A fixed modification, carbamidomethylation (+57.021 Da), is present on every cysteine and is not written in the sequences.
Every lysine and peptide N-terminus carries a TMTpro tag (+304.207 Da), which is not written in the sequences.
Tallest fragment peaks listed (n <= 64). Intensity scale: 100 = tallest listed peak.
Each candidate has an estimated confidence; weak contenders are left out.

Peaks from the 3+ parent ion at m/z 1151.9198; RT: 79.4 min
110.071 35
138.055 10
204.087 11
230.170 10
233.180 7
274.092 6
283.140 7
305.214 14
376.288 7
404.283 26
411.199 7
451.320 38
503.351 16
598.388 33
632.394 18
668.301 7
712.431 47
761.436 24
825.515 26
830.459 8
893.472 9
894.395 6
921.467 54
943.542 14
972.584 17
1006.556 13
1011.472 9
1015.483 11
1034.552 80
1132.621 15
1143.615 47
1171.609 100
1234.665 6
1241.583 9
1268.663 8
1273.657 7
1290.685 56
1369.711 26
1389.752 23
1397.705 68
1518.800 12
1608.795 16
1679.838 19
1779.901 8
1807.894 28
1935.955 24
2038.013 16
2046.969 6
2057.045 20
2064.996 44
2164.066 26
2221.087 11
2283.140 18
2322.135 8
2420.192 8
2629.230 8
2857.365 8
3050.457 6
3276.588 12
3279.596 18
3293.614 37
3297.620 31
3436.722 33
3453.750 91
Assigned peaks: 110.071 is immonium H | 283.140 is PNA internal | 305.214 is whole tag | 376.288 is a1 | 404.283 is b1 | 411.199 is PNAQ internal | 451.320 is y1 | 503.351 is b2 | 598.388 is y2 | 632.394 is b3 | 668.301 is PNAQQE internal | 712.431 is y3 | 761.436 is b4 | 825.515 is y4 | 893.472 is a5 | 921.467 is b5 | 972.584 is y5 | 1006.556 is a6 | 1034.552 is b6 | 1132.621 is y6 | 1143.615 is a7 | 1171.609 is b7 | 1241.583 is b19(2+) | 1268.663 is b8 | 1273.657 is y8-NH3 | 1290.685 is y8 | 1369.711 is a9 | 1389.752 is y9 | 1397.705 is b9 | 1518.800 is y10 | 1608.795 is b11 | 1679.838 is b12 | 1779.901 is a13 | 1807.894 is b13 | 1935.955 is b14 | 2046.969 is b15-H2O | 2057.045 is y15 | 2064.996 is b15 | 2164.066 is b16 | 2221.087 is b17 | 2283.140 is y17 | 2322.135 is b18 | 2420.192 is y18 | 2629.230 is b20 | 3050.457 is y23 | 3453.750 is p
Likeliest peptide: VVEECLHPEPNAQQEVGTCFLNFK
Certainty: 99%
Share of listed intensity explained: 82% | Bond coverage: 22 of 23 | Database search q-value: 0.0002 | Source protein: Phosphatidylinositol-3,4,5-trisphosphate-dependent Rac exchange factor 2 (Prex2, A0ABK0L6V7) | Protein positions: 82-105 | Organism: Rattus norvegicus

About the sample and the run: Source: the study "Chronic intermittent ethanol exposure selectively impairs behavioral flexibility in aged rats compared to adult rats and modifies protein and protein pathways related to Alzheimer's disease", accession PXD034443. Sample source (organism): Rattus norvegicus. Recorded for this sample: material: hippocampus; time: aged (70 weeks old at start); tmt mix: ethanol gavage and water gavage rats; fraction: 24. Digestion enzyme: trypsin. Measurements were performed with Q Exactive HF as the instrument.